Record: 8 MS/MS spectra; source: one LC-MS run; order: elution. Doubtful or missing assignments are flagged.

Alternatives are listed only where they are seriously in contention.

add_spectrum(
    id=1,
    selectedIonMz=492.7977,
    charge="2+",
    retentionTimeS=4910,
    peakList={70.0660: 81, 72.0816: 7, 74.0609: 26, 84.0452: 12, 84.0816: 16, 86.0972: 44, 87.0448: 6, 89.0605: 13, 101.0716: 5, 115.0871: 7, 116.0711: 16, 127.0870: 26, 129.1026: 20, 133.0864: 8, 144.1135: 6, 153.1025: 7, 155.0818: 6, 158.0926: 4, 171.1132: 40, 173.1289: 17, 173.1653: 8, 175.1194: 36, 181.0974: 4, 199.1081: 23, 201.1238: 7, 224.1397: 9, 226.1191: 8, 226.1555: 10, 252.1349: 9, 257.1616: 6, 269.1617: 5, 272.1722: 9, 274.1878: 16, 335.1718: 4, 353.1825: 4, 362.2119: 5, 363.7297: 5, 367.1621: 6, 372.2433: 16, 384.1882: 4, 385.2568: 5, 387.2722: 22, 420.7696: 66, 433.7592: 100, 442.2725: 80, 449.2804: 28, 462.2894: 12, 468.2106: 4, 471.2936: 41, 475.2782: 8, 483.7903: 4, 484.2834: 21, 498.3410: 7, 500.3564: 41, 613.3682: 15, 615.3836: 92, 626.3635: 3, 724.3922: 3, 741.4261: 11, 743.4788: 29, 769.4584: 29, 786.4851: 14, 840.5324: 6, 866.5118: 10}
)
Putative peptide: TPK[+43.0058]DLIVR
How sure: fair
Not ruled out: [+43.0058]-TPKDLIVR (speculative)
Precursor neutral mass: 983.581 Da
Matched peaks (first sequence): 175.1194 y1, 274.1878 y2, 387.2722 y3, 500.3564 y4, 615.3836 y5, 786.4851 y6, 442.2725 y7++, 199.1081 b2, 158.0926 y1-NH3, 257.1616 y2-NH3, 769.4584 y6-NH3, 866.5118 y7-NH3, 433.7592 y7-NH3++, 181.0974 b2-H2O, 353.1825 b3-NH3, 468.2106 b4-NH3, 74.0609 a1, 171.1132 a2, 483.7903 prec-H2O++, 484.2834 prec-NH3++, 269.1617 int(PK[+43.0058]), 384.1882 int(PK[+43.0058]D), 70.0660 immonium P, 72.0816 immonium V, 86.0972 immonium L/I

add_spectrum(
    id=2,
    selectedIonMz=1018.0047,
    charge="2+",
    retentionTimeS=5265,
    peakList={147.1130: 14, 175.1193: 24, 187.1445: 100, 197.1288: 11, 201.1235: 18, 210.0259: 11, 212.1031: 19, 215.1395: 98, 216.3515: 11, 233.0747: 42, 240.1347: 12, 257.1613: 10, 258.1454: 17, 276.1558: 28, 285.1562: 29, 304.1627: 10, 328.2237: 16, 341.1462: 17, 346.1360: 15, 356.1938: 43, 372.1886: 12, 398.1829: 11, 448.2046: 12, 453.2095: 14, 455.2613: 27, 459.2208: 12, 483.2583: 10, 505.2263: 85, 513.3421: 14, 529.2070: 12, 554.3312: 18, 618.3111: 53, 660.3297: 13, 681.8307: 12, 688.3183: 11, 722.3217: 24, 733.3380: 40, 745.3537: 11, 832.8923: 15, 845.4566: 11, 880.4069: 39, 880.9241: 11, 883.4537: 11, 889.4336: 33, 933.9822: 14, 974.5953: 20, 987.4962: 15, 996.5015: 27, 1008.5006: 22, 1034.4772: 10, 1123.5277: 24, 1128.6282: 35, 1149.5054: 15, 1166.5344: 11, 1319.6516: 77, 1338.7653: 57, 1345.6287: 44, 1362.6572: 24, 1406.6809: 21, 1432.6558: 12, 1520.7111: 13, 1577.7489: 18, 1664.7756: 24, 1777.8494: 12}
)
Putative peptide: no reliable match
Precursor neutral mass: 2033.995 Da

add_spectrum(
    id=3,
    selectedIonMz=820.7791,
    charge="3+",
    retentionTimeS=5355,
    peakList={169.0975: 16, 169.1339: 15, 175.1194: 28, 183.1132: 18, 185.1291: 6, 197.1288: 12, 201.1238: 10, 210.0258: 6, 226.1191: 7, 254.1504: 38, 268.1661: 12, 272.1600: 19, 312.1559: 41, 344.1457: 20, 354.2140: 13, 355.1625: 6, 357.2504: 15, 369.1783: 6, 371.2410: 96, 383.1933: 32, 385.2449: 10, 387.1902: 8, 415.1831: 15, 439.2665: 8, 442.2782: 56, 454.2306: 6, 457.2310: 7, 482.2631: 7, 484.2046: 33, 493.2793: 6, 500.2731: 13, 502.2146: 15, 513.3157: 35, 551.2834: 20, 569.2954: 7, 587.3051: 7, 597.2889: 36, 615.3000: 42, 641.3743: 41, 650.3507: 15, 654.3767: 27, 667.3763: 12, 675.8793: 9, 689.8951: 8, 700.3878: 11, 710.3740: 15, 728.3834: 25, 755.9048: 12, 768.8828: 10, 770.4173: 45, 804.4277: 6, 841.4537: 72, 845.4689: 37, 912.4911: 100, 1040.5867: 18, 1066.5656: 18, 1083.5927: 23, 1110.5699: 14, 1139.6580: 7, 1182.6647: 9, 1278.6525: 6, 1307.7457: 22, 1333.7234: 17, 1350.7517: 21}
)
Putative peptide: LSAIDDIPVDAPAVK[+43.0058]AAEQAAPVR
How sure: good
Calculated mass: 2459.3020 Da
Error: +5.5 ppm
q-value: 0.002
Precursor neutral mass: 2459.315 Da
Residues the ladder does not order: L1-S2, P8-A11, P12-A13, P22-V23
Matched peaks: 175.1194 y1, 371.2410 y3, 442.2782 y4, 513.3157 y5, 641.3743 y6, 770.4173 y7, 841.4537 y8, 912.4911 y9, 1083.5927 y10, 1182.6647 y11, 1350.7517 y13, 675.8793 y13++, 201.1238 b2, 272.1600 b3, 385.2449 b4, 500.2731 b5, 615.3000 b6, 728.3834 b7, 1110.5699 b11, 1278.6525 b13, 354.2140 y3-NH3, 1066.5656 y10-NH3, 1333.7234 y13-NH3, 183.1132 b2-H2O, 254.1504 b3-H2O, 482.2631 b5-H2O, 597.2889 b6-H2O, 710.3740 b7-H2O, 357.2504 a4, 587.3051 a6, 700.3878 a7, 169.0975 int(AP), 169.1339 int(PV-CO), 185.1291 int(AI), 197.1288 int(PV), 268.1661 int(PAV), 312.1559 int(PVD), 344.1457 int(IDD), 355.1625 int(DAPA), 383.1933 int(PVDA), 387.1902 int(SAID), 415.1831 int(AIDD), 439.2665 int(PAVK[+43.0058]), 457.2310 int(IDDI), 551.2834 int(PVDAPA)

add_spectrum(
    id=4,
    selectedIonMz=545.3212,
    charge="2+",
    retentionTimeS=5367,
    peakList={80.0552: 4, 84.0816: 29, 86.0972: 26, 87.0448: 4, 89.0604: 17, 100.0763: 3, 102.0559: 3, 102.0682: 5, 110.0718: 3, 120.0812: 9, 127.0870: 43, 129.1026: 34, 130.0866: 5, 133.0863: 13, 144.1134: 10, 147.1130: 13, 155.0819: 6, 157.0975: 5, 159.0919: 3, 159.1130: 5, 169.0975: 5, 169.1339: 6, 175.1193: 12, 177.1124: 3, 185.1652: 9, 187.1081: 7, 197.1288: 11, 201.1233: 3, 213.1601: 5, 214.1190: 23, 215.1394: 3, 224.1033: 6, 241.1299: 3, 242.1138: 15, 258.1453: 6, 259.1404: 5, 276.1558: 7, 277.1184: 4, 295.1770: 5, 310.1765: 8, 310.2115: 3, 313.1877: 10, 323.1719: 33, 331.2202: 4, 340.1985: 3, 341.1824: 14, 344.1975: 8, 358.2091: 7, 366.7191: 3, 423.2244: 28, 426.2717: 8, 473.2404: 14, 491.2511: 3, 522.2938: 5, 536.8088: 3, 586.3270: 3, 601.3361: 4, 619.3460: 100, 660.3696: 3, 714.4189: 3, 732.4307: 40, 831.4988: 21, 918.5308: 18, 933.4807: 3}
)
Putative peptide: K[+43.0058]SVLPVFEK
How sure: fair
Not ruled out: [+43.0058]-KSVLPVFEK (speculative)
Precursor neutral mass: 1088.628 Da
Matched peaks (first sequence): 147.1130 y1, 276.1558 y2, 423.2244 y3, 522.2938 y4, 619.3460 y5, 310.1765 y5++, 732.4307 y6, 366.7191 y6++, 831.4988 y7, 918.5308 y8, 259.1404 b2, 358.2091 b3, 129.1026 y1-H2O, 130.0866 y1-NH3, 258.1453 y2-H2O, 601.3361 y5-H2O, 714.4189 y6-H2O, 241.1299 b2-H2O, 242.1138 b2-NH3, 340.1985 b3-H2O, 341.1824 b3-NH3, 144.1134 a1, 536.8088 prec-NH3++, 159.1130 int(SV-CO), 169.0975 int(SV-H2O), 169.1339 int(PV-CO), 185.1652 int(VL-CO), 187.1081 int(SV), 197.1288 int(PV), 213.1601 int(VL), 277.1184 int(FE), 310.2115 int(VLP), 344.1975 int(PVF), 473.2404 int(PVFE), 84.0816 immonium K-NH3, 86.0972 immonium L/I, 102.0559 immonium E, 120.0812 immonium F

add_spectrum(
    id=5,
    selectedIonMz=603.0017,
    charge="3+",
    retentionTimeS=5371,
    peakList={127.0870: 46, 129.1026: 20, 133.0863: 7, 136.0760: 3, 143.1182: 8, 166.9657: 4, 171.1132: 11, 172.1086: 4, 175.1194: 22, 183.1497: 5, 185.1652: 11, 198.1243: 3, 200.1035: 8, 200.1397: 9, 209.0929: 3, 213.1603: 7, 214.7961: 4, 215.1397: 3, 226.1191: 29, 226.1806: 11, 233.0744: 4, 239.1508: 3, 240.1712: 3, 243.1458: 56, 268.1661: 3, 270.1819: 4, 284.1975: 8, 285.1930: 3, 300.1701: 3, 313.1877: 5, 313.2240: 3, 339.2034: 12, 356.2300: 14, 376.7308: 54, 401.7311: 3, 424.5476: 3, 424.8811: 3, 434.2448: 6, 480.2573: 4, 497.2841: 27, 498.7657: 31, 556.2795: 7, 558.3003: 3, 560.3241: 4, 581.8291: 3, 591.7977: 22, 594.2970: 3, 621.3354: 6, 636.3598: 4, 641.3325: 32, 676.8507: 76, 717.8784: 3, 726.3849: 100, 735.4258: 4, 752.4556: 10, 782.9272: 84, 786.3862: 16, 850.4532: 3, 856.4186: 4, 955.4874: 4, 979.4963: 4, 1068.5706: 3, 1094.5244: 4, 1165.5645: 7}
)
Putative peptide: AK[+43.0058]IVAVADEDVRPPQR
How sure: fair
Not ruled out: [+43.0058]-AKIVAVADEDVRPPQR (speculative)
Precursor neutral mass: 1805.983 Da
Matched peaks (first sequence): 175.1194 y1, 497.2841 y4, 752.4556 y6, 376.7308 y6++, 434.2448 y7++, 498.7657 y8++, 556.2795 y9++, 591.7977 y10++, 641.3325 y11++, 676.8507 y12++, 726.3849 y13++, 782.9272 y14++, 243.1458 b2, 356.2300 b3, 480.2573 y4-NH3, 636.3598 y5-NH3, 735.4258 y6-NH3, 850.4532 y7-NH3, 979.4963 y8-NH3, 1094.5244 y9-NH3, 1165.5645 y10-NH3, 717.8784 y13-NH3++, 226.1191 b2-NH3, 339.2034 b3-NH3, 143.1182 int(VA-CO), 171.1132 int(VA), 185.1652 int(IV-CO), 213.1603 int(IV), 270.1819 int(VAV), 284.1975 int(IVA), 285.1930 int(K[+43.0058]I)

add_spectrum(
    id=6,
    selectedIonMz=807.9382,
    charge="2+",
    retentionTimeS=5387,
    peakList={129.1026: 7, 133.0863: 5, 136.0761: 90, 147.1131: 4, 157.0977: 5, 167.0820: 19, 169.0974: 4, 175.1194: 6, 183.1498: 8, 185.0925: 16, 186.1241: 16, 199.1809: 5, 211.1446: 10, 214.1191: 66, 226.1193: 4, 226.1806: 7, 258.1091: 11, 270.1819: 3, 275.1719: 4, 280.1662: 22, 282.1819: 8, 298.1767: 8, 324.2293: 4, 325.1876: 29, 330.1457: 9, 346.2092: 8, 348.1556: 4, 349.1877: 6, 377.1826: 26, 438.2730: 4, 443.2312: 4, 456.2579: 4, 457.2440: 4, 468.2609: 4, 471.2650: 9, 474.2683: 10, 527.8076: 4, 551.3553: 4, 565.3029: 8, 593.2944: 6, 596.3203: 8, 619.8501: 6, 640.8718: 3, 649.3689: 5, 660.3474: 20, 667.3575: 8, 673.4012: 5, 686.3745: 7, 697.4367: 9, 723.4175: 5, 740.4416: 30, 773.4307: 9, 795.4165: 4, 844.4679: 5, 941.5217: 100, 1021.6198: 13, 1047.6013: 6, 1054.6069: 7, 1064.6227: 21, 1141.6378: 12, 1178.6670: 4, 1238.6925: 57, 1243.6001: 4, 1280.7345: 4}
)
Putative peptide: [+43.0058]-GIYPSLPALWQAGAK
How sure: good
Calculated mass: 1613.8566 Da
Error: +3.3 ppm
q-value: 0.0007
Precursor neutral mass: 1613.862 Da
Residues the ladder does not order: G1-I2, G13-A14
Matched peaks: 147.1131 y1, 275.1719 y3, 346.2092 y4, 474.2683 y5, 660.3474 y6, 773.4307 y7, 844.4679 y8, 941.5217 y9, 471.2650 y9++, 1054.6069 y10, 527.8076 y10++, 1141.6378 y11, 1238.6925 y12, 619.8501 y12++, 214.1191 b2, 377.1826 b3, 129.1026 y1-H2O, 457.2440 y5-NH3, 186.1241 a2, 349.1877 a3, 157.0977 int(PS-CO), 167.0820 int(PS-H2O), 169.0974 int(PA), 183.1498 int(LP-CO), 185.0925 int(PS), 211.1446 int(LP), 280.1662 int(PSL-H2O), 282.1819 int(LPA), 298.1767 int(PSL), 330.1457 int(YPS-H2O), 348.1556 int(YPS), 468.2609 int(PALW), 596.3203 int(PALWQ), 667.3575 int(PALWQA), 136.0761 immonium Y

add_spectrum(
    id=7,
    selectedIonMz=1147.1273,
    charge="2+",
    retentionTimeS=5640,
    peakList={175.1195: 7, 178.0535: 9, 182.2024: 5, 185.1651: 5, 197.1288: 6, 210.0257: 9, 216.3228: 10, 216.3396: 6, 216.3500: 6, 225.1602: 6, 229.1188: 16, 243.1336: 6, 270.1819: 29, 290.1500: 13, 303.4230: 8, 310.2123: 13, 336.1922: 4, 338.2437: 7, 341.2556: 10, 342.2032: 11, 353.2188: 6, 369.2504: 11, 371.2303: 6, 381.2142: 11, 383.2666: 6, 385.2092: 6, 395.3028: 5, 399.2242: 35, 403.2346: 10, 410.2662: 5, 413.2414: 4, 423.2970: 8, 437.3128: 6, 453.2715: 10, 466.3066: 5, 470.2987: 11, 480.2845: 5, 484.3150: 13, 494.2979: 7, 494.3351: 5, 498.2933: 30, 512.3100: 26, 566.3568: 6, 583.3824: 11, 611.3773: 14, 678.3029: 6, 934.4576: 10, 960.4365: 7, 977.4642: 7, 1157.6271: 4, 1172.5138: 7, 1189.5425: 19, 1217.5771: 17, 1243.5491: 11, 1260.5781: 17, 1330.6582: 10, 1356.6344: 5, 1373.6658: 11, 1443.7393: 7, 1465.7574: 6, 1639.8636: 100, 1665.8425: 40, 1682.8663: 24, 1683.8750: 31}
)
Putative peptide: VGLVEIPVLIAPDQK[+43.0058]AWMDR
How sure: good
Calculated mass: 2292.2300 Da
Error: +4.4 ppm
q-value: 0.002
Precursor neutral mass: 2292.240 Da
Residues the ladder does not order: V1-L3, P7-L9, P12-D13, Q14-K15, A16-M18
Matched peaks: 175.1195 y1, 290.1500 y2, 678.3029 y5, 977.4642 y7, 1189.5425 y9, 1260.5781 y10, 1373.6658 y11, 1682.8663 y14, 270.1819 b3, 369.2504 b4, 498.2933 b5, 611.3773 b6, 960.4365 y7-NH3, 1172.5138 y9-NH3, 1243.5491 y10-NH3, 1356.6344 y11-NH3, 1665.8425 y14-NH3, 480.2845 b5-H2O, 341.2556 a4, 470.2987 a5, 583.3824 a6, 310.2123 int(IPV), 342.2032 int(LVE), 399.2242 int(GLVE), 423.2970 int(IPVL), 494.3351 int(PVLIA), 1683.8750 y14 13C

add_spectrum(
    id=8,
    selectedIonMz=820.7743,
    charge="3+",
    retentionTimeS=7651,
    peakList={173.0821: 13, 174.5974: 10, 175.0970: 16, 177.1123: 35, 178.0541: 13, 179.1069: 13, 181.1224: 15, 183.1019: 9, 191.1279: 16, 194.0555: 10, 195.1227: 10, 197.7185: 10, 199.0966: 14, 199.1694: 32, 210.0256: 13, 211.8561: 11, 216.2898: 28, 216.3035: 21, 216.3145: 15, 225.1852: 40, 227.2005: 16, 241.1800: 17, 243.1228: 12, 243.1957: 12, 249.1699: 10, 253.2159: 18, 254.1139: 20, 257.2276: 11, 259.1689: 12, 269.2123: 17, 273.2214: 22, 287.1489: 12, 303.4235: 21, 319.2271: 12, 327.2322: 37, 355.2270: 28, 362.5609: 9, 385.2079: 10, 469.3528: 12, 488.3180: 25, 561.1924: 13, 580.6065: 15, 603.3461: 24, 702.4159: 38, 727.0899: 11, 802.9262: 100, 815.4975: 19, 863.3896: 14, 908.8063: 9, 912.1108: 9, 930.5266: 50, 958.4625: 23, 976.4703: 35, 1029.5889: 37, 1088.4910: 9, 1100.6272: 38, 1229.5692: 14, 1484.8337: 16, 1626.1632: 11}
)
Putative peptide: TGGSEGVGFAIPSSIAVDIVDSLLR
How sure: good
Calculated mass: 2459.2908 Da
Error: +4.2 ppm
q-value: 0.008
Precursor neutral mass: 2459.301 Da
Residues the ladder does not order: T1-A10, P12-I15, S22-R25
Matched peaks: 488.3180 y4, 603.3461 y5, 702.4159 y6, 815.4975 y7, 930.5266 y8, 1029.5889 y9, 1100.6272 y10, 1484.8337 y14, 863.3896 b10, 976.4703 b11, 958.4625 b11-H2O, 1229.5692 b14-H2O, 385.2079 int(IPSS)

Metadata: Sample origin: Candidatus Nitrospira inopinata. Proteomics of the comammox bacterium Nitrospira inopinata grown on guanidine or ammonium as sole substrate. The design compares protein expression between the two substrate treatments, with replicate cultures. Proteins were cut into peptides with trypsin. The mass spectrometer used was Q Exactive HF, with HCD as the fragmentation method.